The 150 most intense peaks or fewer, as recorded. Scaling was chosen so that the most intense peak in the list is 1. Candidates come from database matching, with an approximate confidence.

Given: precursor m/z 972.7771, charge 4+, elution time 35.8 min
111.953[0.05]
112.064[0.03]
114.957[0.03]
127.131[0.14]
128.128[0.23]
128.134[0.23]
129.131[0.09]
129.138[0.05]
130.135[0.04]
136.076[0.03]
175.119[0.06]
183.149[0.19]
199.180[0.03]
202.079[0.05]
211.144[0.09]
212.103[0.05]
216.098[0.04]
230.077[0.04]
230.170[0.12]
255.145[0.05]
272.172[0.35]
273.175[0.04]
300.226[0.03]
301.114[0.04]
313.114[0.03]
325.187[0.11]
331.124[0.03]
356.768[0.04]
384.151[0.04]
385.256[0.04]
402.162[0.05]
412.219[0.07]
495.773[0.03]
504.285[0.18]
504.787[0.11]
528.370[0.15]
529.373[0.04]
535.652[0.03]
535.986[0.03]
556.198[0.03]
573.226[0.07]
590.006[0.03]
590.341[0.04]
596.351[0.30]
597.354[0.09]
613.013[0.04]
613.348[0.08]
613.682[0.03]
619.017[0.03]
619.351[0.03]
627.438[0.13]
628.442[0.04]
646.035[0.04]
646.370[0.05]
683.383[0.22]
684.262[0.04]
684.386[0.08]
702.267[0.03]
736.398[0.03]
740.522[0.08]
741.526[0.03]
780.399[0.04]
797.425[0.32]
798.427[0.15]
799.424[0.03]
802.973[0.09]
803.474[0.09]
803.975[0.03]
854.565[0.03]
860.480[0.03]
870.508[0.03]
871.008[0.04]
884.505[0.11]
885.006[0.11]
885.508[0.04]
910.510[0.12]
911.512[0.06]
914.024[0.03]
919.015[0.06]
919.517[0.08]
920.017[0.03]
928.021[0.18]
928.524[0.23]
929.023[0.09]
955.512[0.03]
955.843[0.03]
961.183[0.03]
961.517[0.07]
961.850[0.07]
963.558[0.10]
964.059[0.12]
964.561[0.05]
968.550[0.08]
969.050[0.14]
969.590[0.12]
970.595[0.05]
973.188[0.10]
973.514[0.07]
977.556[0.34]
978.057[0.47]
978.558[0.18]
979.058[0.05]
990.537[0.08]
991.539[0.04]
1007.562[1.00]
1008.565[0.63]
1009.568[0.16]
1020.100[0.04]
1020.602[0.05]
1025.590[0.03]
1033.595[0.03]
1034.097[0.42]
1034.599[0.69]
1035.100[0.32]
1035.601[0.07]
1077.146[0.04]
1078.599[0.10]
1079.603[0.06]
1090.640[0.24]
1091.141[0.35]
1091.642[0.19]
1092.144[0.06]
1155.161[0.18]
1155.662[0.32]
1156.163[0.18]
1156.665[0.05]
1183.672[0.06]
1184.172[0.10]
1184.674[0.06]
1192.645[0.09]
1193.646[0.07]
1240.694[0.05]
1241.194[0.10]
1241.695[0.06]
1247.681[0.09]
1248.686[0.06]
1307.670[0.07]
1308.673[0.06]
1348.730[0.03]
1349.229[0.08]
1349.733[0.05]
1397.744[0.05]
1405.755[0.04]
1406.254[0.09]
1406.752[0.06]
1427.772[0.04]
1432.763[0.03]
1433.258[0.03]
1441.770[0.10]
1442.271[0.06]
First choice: VAK(tmt)VINDYDK(tmt)YSVLIEGNTDNAPLNSPNLPR
P(correct): 0.99
Molecular formula: C167[13C]8H281N43[15N]2O54
Intensity explained: 89%
Bonds covered: 26 of 30
Observed mass: 3887.079 Da
Peak assignments:
175.12	y1
272.17	y2
385.26	y3
596.35	y5
683.38	y6
797.43	y7
910.51	y8
1007.56	y9
504.29	y9++
1078.60	y10
1192.65	y11
1307.67	y12
528.37	b3
627.44	b4
740.52	b5
854.57	b6
969.59	b7
1247.68	b9
802.97	b10++
535.65	b10+++
884.51	b11++
590.01	b11+++
928.02	b12++
619.02	b12+++
977.56	b13++
1034.10	b14++
1090.64	b15++
1155.16	b16++
1183.67	b17++
1240.69	b18++
1348.73	b20++
1405.76	b21++
961.18	b22+++
255.15	y2-NH3
780.40	y7-NH3
990.54	y9-NH3
495.77	y9-NH3++
919.02	b12-H2O++
919.52	b12-NH3++
968.55	b13-H2O++
969.05	b13-NH3++
1025.59	b14-NH3++
1432.76	b22-NH3++
183.15	internal-PL-CO
211.14	internal-PL
212.10	internal-PN
216.10	internal-NT
230.08	internal-ND
301.11	internal-EGN
313.11	internal-NTD-H2O
325.19	internal-PLN
331.12	internal-NTD
402.16	internal-EGNT
412.22	internal-PLNS
136.08	immonium Y
230.17	tag ion
127.13	tag reporter
128.13	tag reporter
128.13	tag reporter
129.13	tag reporter
129.14	tag reporter
130.14	tag reporter
273.18	y2 isotope
504.79	y9++ isotope
529.37	b3 isotope
535.99	b10+++ isotope
590.34	b11+++ isotope
597.35	y5 isotope
619.35	b12+++ isotope
628.44	b4 isotope
684.39	y6 isotope
741.53	b5 isotope
798.43	y7 isotope
799.42	y7 2nd isotope
803.47	b10++ isotope
803.98	b10++ 2nd isotope
885.01	b11++ isotope
885.51	b11++ 2nd isotope
911.51	y8 isotope
920.02	b12-NH3++ isotope
928.52	b12++ isotope
929.02	b12++ 2nd isotope
961.52	b22+++ isotope
961.85	b22+++ 2nd isotope
970.60	b7 isotope
978.06	b13++ isotope
978.56	b13++ 2nd isotope
979.06	b13++ 3rd isotope
991.54	y9-NH3 isotope
1008.57	y9 isotope
1009.57	y9 2nd isotope
1034.60	b14++ isotope
1035.10	b14++ 2nd isotope
1035.60	b14++ 3rd isotope
1079.60	y10 isotope
1091.14	b15++ isotope
1091.64	b15++ 2nd isotope
1092.14	b15++ 3rd isotope
1155.66	b16++ isotope
1156.16	b16++ 2nd isotope
1156.67	b16++ 3rd isotope
1184.17	b17++ isotope
1184.67	b17++ 2nd isotope
1193.65	y11 isotope
1241.19	b18++ isotope
1241.70	b18++ 2nd isotope
1248.69	b9 isotope
1308.67	y12 isotope
1349.23	b20++ isotope
1349.73	b20++ 2nd isotope
1406.25	b21++ isotope
1406.75	b21++ 2nd isotope
1433.26	b22-NH3++ isotope

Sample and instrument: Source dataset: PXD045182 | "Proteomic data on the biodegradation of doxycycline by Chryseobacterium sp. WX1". Derived from Chryseobacterium sp. P567. Sample details: strain: WX1; material: cells; time: 24 h; medium: doxycycline degradation medium. For digestion, trypsin was used. The peptide ions were fragmented by HCD; the mass spectrometer was Orbitrap Exploris 480.